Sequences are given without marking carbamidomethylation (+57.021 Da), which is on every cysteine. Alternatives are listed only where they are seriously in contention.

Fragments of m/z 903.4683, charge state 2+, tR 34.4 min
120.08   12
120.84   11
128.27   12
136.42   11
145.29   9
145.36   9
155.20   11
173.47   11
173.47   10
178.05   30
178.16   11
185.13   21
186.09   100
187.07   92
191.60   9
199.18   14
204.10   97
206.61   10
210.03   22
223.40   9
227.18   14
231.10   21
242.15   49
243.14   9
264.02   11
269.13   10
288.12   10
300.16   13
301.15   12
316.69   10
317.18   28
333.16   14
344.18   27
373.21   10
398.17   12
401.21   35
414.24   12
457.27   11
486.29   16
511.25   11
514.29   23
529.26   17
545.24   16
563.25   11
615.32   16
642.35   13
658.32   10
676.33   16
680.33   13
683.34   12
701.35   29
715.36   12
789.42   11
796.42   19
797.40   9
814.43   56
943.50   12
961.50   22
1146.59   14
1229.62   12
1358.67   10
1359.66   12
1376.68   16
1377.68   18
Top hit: IATDISNVFGQTELLQG - near certain
Modifications: none
Mass error: +0.7 ppm
Matched intensity: 70%
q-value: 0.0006
Precursor neutral mass: 1804.922 Da
Stretches of unproven order: I1-A2, T3-D4, S6-N7, G10-Q11, T12-E13, Q16-G17
Assigned peaks: imm. F at 120.08; b2 at 185.13; y2-H2O at 186.09; y2-NH3 at 187.07; internal-LL-CO at 199.18; y2 at 204.10; internal-LL at 227.18; internal-TE at 231.10; internal-LQ at 242.15; internal-EL at 243.14; internal-ATD at 288.12; y3-NH3 at 300.16; internal-SNV at 301.15; y3 at 317.18; internal-FGQ at 333.16; internal-TEL at 344.18; a4 at 373.21; b4 at 401.21; internal-ISNV at 414.24; internal-TELL at 457.27; a5 at 486.29; b5 at 514.29; y6-H2O at 642.35; b7 at 715.36; b8-H2O at 796.42; b8-NH3 at 797.40; b8 at 814.43; b9-H2O at 943.50; b9 at 961.50; b11 at 1146.59; b12-H2O at 1229.62; b13-H2O at 1358.67; b13-NH3 at 1359.66; b13 at 1376.68; b13 isotope at 1377.68

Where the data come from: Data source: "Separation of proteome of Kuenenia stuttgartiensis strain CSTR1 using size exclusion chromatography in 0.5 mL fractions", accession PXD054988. The sample was sourced from Candidatus Kuenenia stuttgartensis. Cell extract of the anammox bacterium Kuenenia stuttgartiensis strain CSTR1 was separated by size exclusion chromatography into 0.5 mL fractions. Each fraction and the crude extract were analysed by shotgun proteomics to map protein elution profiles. The sample: run type: fraction series; strain: CSTR1; material: cell extract; extract: size exclusion fraction F3 (0.5 mL); fraction: F3. Enzyme: trypsin. Spectra were acquired by HCD fragmentation; the instrument was Orbitrap Fusion.